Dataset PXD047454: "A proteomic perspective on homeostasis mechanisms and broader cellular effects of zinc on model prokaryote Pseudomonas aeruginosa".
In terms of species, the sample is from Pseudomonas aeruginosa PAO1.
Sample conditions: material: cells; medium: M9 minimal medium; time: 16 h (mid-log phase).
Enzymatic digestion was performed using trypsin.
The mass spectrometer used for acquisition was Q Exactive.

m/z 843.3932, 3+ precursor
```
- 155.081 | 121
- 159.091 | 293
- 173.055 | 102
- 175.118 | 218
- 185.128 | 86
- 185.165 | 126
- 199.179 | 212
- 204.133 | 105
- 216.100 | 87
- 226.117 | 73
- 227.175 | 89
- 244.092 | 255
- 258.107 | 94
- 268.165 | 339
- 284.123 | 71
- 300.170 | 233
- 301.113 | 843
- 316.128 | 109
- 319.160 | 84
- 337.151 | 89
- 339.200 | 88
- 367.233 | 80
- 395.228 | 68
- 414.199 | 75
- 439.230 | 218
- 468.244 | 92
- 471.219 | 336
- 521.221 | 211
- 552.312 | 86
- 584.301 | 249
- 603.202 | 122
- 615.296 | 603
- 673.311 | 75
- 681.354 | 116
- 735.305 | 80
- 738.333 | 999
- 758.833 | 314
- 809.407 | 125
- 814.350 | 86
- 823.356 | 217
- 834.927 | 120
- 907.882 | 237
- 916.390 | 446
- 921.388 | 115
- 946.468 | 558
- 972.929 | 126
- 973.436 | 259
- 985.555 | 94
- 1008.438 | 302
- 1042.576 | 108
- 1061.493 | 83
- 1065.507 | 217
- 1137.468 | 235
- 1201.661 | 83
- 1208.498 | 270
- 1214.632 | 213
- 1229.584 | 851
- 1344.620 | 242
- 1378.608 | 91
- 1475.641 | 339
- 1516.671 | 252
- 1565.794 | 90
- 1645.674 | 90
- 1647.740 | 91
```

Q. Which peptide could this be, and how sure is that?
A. GDQVAIIWEGDDPADHQEITYR
Probability: 99%

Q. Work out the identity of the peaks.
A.
* 159.09 = imm(W)
* 173.06 = b2
* 175.12 = y1
* 185.13 = int. AI
* 199.18 = int. II-28
* 227.18 = int. II
* 244.09 = int. DQ
* 258.11 = int. QE
* 284.12 = int. DPA
* 300.17 = int. IW
* 301.11 = b3
* 316.13 = int. WE
* 414.20 = int. DQVA
* 439.23 = y3
* 471.22 = b5
* 552.31 = y4
* 584.30 = b6
* 615.30 = y10^2
* 681.35 = y5
* 758.83 = y13^2
* 809.41 = y6
* 814.35 = y14-18^2
* 823.36 = y14^2
* 907.88 = y15-17^2
* 916.39 = y15^2
* 946.47 = y7
* 972.93 = y16^2
* 973.44 = y16^2 iso1
* 1061.49 = y8
* 1229.58 = y10
* 1344.62 = y11
* 1378.61 = b13-18
* 1516.67 = y13

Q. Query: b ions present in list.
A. b2, b3, b5 and b6.

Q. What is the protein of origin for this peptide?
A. Acetyl-coenzyme A synthetase 1 (acsA1, Q9I558), residues 90 to 111.

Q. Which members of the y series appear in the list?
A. y1, y3, y4, y5, y6, y7, y8, y10, y11, y13, y14, y15 and y16.